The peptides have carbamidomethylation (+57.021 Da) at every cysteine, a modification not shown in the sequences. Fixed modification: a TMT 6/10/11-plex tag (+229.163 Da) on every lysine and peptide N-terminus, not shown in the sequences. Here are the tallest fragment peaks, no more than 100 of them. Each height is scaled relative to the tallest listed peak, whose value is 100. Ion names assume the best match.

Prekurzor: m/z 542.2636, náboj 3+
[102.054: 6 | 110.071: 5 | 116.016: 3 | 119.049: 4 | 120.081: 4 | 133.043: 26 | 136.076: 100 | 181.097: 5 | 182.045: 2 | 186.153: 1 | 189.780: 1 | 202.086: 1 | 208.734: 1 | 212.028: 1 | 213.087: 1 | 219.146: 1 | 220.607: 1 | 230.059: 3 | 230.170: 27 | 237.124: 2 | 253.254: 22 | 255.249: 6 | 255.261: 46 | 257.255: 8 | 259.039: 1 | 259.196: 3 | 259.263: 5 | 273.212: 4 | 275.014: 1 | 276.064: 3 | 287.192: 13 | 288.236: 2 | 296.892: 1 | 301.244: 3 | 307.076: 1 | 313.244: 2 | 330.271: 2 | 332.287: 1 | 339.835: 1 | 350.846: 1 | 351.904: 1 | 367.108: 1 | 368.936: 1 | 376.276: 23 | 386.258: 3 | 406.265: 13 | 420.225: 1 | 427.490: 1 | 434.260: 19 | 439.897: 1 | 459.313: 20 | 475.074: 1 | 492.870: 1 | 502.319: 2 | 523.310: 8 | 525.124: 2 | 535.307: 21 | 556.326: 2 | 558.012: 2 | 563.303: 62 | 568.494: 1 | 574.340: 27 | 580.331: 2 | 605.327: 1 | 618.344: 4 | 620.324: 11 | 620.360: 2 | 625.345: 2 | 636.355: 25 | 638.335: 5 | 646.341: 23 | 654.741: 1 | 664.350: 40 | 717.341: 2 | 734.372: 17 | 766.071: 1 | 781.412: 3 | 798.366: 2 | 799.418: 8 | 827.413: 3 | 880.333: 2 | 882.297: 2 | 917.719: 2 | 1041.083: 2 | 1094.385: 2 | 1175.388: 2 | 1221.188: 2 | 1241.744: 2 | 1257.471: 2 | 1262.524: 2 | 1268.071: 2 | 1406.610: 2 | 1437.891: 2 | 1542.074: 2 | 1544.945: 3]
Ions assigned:
- y1 +K, 376.276
- y2 +M[+15.9949], 523.310
- y3 +D, 638.335
- y4 +C, 798.366
- b1 +G, 287.192
- b2 +F, 434.260
- b3 +E, 563.303
- b4 +T, 664.350
- b5 +Y, 827.413
- y2-CH4SO, 459.313
- y3-CH4SO, 574.340
- y3-H2O, 620.324
- y4-CH4SO, 734.372
- b4-H2O, 646.341
- a1, 259.196
- a2, 406.265
- a3, 535.307
- a4, 636.355
- a5, 799.418
- int. CD, 276.064
- imm E, 102.054
- imm F, 120.081
- imm C(cam), 133.043
- imm Y, 136.076
- whole tag, 230.170
Call: GFETYCDM[+15.9949]K
Chance of being right: 0.99
PTMs: oxidation on M8
Formula: C65[13C]8H111N13[15N]2O22S2
Calculated monoisotopic mass: 1623.7679 Da
Backbone bonds with an ion: 8 of 8
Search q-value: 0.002
Protein match: Fibrinogen C-terminal domain-containing protein (MGAL_10B038501, A0A8B6G6L1)
Residues: 106-114
Organism: Mytilus galloprovincialis
Order not shown by the fragments: none

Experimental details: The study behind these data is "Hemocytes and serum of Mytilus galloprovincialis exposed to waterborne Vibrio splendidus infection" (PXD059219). Organism(s): Mytilus galloprovincialis. Proteolytic enzyme: trypsin. Acquisition was done on LTQ Orbitrap Elite.